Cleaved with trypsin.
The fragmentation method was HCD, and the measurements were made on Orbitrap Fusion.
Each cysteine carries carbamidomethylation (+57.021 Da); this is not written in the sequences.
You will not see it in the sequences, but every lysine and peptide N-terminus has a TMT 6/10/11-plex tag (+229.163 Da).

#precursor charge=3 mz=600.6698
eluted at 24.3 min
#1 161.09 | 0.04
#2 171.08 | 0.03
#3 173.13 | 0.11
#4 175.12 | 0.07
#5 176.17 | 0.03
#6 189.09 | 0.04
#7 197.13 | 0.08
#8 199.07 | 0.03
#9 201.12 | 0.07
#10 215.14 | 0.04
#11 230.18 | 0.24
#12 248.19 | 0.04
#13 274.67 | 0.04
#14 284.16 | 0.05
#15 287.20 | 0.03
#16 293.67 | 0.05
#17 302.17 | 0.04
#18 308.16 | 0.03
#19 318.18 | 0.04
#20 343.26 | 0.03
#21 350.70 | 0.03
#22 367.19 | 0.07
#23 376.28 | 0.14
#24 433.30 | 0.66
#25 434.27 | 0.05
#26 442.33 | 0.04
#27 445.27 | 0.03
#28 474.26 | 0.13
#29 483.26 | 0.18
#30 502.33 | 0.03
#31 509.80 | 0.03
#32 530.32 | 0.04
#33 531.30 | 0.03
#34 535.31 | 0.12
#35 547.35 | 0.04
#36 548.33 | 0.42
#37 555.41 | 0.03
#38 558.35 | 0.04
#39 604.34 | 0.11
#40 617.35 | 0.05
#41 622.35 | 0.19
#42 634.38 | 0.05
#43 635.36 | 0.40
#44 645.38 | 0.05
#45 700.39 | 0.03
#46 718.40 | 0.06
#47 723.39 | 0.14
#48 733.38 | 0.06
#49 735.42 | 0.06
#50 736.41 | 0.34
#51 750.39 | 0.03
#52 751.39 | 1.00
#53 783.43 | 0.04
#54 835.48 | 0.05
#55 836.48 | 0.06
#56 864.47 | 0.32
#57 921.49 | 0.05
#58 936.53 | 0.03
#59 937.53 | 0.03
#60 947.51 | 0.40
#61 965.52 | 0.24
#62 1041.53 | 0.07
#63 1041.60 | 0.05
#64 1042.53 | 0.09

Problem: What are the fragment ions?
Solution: y1 +K at 376.28, y2 +G at 433.30, y3 +N(deam) at 548.33, y3^2+ at 274.67, y4 +S at 635.36, y4^2+ at 318.18, y5 +T at 736.41, y6 +V at 835.48, y7 +T at 936.53, b1 +G at 287.20, b2 +F at 434.27, b3 +T at 535.31, b4 +S at 622.35, b5 +E at 751.39, b6 +I at 864.47, b7 +T at 965.52, y3-18 at 530.32, y3-17 at 531.30, y4-18 at 617.35, y5-18 at 718.40, b4-18 at 604.34, b5-18 at 733.38, b7-18 at 947.51, a5 at 723.39, a6 at 836.48, a7 at 937.53, internal TS-28 at 161.09, internal TS-18 at 171.08, internal TV-28 at 173.13, internal TS at 189.09, internal IT-18 at 197.13, internal TV at 201.12, internal IT at 215.14

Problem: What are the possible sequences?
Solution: GFTSEITVTSN(deam)GK (confidence 0.99)